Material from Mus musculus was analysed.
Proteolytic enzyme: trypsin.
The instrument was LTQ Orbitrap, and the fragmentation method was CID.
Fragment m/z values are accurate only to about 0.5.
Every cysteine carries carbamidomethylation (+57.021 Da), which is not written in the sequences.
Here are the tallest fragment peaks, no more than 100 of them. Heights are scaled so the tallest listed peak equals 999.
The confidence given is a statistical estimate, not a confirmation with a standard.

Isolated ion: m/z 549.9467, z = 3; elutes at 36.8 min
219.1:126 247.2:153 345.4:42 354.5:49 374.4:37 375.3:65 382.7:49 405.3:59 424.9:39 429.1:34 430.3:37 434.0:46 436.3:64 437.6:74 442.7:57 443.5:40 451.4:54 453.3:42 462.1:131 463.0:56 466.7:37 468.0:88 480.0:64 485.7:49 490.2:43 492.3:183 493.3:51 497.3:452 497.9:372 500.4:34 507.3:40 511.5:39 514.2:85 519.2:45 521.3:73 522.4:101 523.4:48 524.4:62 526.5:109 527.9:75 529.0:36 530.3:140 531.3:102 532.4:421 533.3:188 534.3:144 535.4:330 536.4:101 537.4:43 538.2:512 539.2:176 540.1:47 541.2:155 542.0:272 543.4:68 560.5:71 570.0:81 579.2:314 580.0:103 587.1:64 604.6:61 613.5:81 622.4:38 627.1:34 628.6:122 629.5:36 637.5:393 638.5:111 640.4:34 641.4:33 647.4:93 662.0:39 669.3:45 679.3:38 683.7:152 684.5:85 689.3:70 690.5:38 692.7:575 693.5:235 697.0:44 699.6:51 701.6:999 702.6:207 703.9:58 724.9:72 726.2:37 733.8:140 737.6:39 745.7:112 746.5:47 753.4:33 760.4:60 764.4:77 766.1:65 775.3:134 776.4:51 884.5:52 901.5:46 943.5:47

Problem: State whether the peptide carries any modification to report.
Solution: Modifications to report: none.

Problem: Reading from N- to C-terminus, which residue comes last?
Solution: Arginine, symbol R.

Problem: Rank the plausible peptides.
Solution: VFQTLHSAGQSSMVR
P(correct): 99%

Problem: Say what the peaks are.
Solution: a2 (219.1); b2 (247.2); b3 (375.3); y3 (405.3); y4 (492.3); y4 isotope (493.3); b10-H2O++ (526.5); y10++ (530.3); b10++ (535.4); b11-H2O++ (570.0); y5 or b11++ (579.2); b12-H2O++ (613.5); y12++ (637.5); y13++ (701.6); y7 (764.4); y14++ (775.3); b8 (884.5)